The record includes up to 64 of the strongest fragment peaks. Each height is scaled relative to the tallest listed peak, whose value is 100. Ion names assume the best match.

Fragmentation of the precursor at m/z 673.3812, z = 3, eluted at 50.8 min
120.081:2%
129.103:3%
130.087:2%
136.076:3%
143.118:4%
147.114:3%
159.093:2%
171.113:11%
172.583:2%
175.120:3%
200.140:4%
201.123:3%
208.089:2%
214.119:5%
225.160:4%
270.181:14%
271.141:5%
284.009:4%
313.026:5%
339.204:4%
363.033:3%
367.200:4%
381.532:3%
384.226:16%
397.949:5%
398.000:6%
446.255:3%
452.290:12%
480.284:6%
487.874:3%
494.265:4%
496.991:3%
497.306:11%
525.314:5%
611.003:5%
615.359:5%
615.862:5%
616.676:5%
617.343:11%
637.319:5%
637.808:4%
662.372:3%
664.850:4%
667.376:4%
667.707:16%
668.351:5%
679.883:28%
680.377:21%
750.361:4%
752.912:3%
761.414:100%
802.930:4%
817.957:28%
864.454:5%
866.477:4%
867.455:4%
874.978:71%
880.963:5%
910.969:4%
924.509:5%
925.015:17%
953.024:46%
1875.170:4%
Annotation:
- y(1), 147.114
- y(4), 525.314
- y(10)^2+, 615.359
- y(11)^2+, 679.883
- y(12)^2+, 761.414
- y(13)^2+, 817.957
- y(14)^2+, 874.978
- y(15)^2+, 924.509
- y(15)^3+, 616.676
- y(16)^2+, 953.024
- b(2), 171.113
- b(3), 270.181
- b(4), 384.226
- b(5), 497.306
- y(1)-18, 129.103
- y(1)-17, 130.087
- b(4)-17, 367.200
- b(5)-17, 480.284
- a(2), 143.118
- precursor-18^3+, 667.376
- precursor-17^3+, 667.707
- internal-VN, 214.119
- internal-GVN, 271.141
- immonium Y, 136.076
- y(10)^2+ 13C, 615.862
Proposed peptides:
  LGVNLYEVQQHLVHLQK | 99%
Elemental formula: C92H148N26O25; Monoisotopic mass: 2017.1109 Da; Precursor mass error: +5.4 ppm; Share of listed intensity explained: 68%; Bonds covered: 9 of 16; Precursor neutral mass: 2017.122 Da; Stretches of unproven order: V8-V13, H14-Q16

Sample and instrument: Sample: Homo sapiens. Dissociation method: HCD.